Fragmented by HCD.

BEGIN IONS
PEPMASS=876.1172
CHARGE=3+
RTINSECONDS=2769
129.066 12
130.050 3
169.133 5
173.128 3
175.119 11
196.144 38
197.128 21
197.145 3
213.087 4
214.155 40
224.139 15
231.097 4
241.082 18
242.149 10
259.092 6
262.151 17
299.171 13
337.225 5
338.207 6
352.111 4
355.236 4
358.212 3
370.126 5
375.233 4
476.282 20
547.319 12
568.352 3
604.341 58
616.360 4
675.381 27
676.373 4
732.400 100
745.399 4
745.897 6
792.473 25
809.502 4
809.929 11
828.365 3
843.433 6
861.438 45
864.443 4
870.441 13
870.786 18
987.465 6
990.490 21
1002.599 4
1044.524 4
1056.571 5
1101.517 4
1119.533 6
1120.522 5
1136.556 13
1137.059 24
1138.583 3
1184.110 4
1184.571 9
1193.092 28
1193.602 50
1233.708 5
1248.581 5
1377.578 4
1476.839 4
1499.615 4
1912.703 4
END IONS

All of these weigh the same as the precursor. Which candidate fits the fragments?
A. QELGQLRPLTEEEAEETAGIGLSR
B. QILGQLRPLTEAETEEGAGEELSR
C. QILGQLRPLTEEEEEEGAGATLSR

C
The counts of b and y ions that match are 3 for A, 9 for B and 18 for C.

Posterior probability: 99%
Labelled peaks:
GA internal	129.066
y1+	175.119
TE-H2O internal	213.087
a2+	214.155
b2-H2O+	224.139
TE internal	231.097
EE-H2O internal	241.082
b2+	242.149
EE internal	259.092
y2+	262.151
LGQ internal	299.171
b3-H2O+	337.225
b3-NH3+	338.207
b3+	355.236
y3-NH3+	358.212
y3+	375.233
y4+	476.282
y5+	547.319
y6+	604.341
b11-H2O++	616.360
y7+	675.381
y8+	732.400
b13-H2O++	745.399
b13-NH3++	745.897
b7-NH3+	792.473
b7+	809.502
b14-H2O++	809.929
y9-H2O+	843.433
y9+	861.438
p-NH3+++	870.441
y18++	987.465
y10+	990.490
b9-NH3+	1002.599
y11-H2O+	1101.517
y11+	1119.533
y21++	1136.556
y21++ 13C	1137.059
y22-H2O++	1184.110
y22-NH3++	1184.571
y22++	1193.092
y22++ 13C	1193.602
y12+	1248.581